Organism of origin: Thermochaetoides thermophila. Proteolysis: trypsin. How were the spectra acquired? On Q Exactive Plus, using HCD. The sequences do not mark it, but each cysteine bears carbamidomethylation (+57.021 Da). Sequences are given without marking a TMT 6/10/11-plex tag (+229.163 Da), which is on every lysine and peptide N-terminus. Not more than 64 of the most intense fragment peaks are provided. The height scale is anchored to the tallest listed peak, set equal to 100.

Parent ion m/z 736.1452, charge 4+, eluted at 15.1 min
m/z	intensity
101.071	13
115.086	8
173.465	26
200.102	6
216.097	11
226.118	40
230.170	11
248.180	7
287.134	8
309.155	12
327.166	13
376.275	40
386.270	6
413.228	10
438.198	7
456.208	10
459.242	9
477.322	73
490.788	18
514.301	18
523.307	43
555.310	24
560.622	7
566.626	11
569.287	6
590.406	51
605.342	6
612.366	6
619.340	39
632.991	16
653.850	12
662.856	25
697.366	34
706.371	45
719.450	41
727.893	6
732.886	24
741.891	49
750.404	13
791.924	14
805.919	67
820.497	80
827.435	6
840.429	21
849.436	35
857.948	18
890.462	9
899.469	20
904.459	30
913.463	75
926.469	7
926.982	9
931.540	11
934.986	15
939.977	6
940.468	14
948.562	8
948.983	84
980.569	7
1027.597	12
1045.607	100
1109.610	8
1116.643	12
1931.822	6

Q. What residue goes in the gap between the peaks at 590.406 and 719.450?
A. Spacing 129.044 -> glutamate (E), residue mass 129.043.

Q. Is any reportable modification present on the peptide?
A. No, none.

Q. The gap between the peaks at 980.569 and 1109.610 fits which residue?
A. A difference of 129.041 is observed; it matches glutamate (E), residue mass 129.043.

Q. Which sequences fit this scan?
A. RPEPSAIEQSSAQSQAPQTELTK, probability 99%

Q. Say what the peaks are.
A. 376.275: y1 | 477.322: y2 | 590.406: y3 | 719.450: y4 | 820.497: y5 | 948.562: y6 | 1045.607: y7 | 523.307: y7^2+ | 1116.643: y8 | 386.270: b1 | 612.366: b3 | 980.569: b7 | 490.788: b7^2+ | 1109.610: b8 | 555.310: b8^2+ | 619.340: b9^2+ | 662.856: b10^2+ | 706.371: b11^2+ | 741.891: b12^2+ | 805.919: b13^2+ | 849.436: b14^2+ | 913.463: b15^2+ | 948.983: b16^2+ | 1027.597: y7-H2O | 514.301: y7-H2O^2+ | 653.850: b10-H2O^2+ | 697.366: b11-H2O^2+ | 732.886: b12-H2O^2+ | 840.429: b14-H2O^2+ | 904.459: b15-H2O^2+ | 939.977: b16-H2O^2+ | 940.468: b16-NH3^2+ | 200.102: int AQ | 216.097: int QS | 226.118: int PQ | 287.134: int SAQ | 309.155: int PQT-H2O | 327.166: int PQT | 456.208: int PQTE | 101.071: Imm-Q | 230.170: cleaved tag

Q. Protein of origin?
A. Uncharacterized protein (CTHT_0026960, G0S6V0, Chaetomium thermophilum), residues 16 to 38.

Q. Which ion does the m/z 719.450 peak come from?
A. The peak at m/z 719.450 is y4: the last 4 residues (ELTK), charge 1+.

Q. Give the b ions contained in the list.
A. b1, b3, b7, b8, b9, b10, b11, b12, b13, b14, b15 and b16.

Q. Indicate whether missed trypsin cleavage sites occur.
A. No.